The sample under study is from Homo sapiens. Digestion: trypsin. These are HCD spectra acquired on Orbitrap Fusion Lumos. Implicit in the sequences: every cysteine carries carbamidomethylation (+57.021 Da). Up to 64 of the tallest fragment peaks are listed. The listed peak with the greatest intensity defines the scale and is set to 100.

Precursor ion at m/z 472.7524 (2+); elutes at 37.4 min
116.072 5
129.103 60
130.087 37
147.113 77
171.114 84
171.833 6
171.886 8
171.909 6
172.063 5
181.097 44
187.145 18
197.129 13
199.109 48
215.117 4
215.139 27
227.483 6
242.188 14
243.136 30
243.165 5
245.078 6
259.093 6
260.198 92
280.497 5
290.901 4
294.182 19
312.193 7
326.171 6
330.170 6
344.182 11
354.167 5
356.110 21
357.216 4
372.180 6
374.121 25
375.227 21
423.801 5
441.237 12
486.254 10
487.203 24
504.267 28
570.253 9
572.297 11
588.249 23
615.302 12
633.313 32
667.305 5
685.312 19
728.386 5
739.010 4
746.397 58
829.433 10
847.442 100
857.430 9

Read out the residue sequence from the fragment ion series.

For precursor m/z 472.7524 and charge 2+: neutral mass 943.490 Da.

The y ladder begins at 19.018 (water plus a proton) and is read from the C-terminus:
y1 147.113: +128.095 = K
y2 260.198: +113.085 = L/I
y3 375.227: +115.029 = D
y4 504.267: +129.040 = E
y5 633.313: +129.046 = E
y6 746.397: +113.084 = L/I
y7 847.442: +101.045 = T
MH+ exceeds the last y ion by 97.06, corresponding to P

b ladder as read from the N-terminus, with a proton (1.007) as the base:
b2 199.109: +198.102 = a gap that may be P + T (this step gives no order)
b3 312.193: +113.084 = L/I
b4 441.237: +129.044 = E
b6 685.312: +244.075 = a gap that may be D + E, or M(+15.99) + P (this step gives no order)
Delta (MH+ - H2O - last b): 241.17 = a gap that may be K + L/I (this step gives no order)

Calculated mass 943.486 Da; matched peptide PTLEEDLK. Note that the steps do not separate L from I.

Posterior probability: 99%
Peak assignments: y1-H2O (129.103) | y1-NH3 (130.087) | y1 (147.113) | a2 (171.114) | b2-H2O (181.097) | internal-TL-CO (187.145) | internal-TL-H2O (197.129) | b2 (199.109) | internal-TL (215.139) | y2-H2O (242.188) | internal-LE (243.136) | internal-ED (245.078) | internal-EE (259.093) | y2 (260.198) | b3-H2O (294.182) | b3 (312.193) | internal-TLE-H2O (326.171) | internal-TLE (344.182) | internal-LEE-H2O (354.167) | internal-EED-H2O (356.110) | y3-H2O (357.216) | internal-LEE (372.180) | internal-EED (374.121) | y3 (375.227) | b4 (441.237) | y4-H2O (486.254) | internal-LEED (487.203) | y4 (504.267) | y5-H2O (615.302) | y5 (633.313) | b6-H2O (667.305) | b6 (685.312) | y6-H2O (728.386) | y6 (746.397) | y7-H2O (829.433) | y7 (847.442)